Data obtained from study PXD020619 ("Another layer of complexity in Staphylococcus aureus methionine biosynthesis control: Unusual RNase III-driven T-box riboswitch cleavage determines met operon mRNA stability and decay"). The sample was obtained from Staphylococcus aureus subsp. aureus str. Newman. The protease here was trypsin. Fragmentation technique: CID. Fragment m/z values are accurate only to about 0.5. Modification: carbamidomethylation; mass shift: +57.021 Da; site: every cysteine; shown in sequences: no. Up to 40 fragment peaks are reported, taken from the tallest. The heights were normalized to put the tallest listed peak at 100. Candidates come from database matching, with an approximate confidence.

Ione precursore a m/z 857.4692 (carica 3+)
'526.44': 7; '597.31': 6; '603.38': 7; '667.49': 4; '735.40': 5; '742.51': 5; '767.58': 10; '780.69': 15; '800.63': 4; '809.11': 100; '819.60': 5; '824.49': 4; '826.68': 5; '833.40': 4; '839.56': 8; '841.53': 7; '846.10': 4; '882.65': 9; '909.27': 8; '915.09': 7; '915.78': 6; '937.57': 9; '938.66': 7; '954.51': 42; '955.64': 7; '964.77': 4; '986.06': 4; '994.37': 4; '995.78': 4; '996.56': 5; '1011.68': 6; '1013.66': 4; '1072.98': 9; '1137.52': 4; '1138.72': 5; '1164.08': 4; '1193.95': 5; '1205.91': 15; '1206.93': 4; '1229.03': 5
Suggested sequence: QNVDWVVIGPEQPLIDGLADILR(+10.01) (99%)
Modifications: a heavy SILAC label on R23; Formula: C110[13C]6H186N26[15N]4O35; Monoisotopic mass: 2569.3780 Da; Matched intensity: 70%; Backbone bonds with an ion: 11 of 22; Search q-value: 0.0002; Protein: Phosphoribosylamine--glycine ligase (purD, P65895); Observed mass: 2569.386 Da; Order not fixed by the main ion series: Q1-W5, P10-E11, P13-L14, G17-A19, D20-R23
Annotated peaks: 526.44 y4; 603.38 y11²⁺; 667.49 y12²⁺; 742.51 b6; 767.58 y7; 780.69 y14²⁺; 809.11 y15²⁺; 824.49 b7-NH3; 841.53 b7; 882.65 y8; 915.09 y17²⁺; 937.57 b8-NH3; 938.66 b8-NH3 M+1; 954.51 b8; 964.77 y18²⁺; 995.78 y9; 1011.68 b9; 1205.91 y11; 1206.93 y11 M+1